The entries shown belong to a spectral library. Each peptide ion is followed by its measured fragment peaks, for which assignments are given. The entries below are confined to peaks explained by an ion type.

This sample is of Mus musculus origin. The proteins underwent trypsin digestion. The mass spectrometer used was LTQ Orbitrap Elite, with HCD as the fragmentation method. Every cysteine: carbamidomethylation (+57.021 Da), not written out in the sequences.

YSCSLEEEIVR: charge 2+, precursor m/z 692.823
133.043, 0.27 <Imm-C(cam)>
136.075, 1.00 <Imm-Y>
175.119, 0.58 <y1+>
223.107, 0.31 <a2+>
251.101, 0.25 <b2+>
274.189, 0.17 <y2+>
645.356, 0.34 <y5+>
774.400, 0.58 <y6+>
887.488, 0.46 <y7+>
974.508, 0.48 <y8+>
1134.545, 0.38 <y9+>
Conf.: 0.99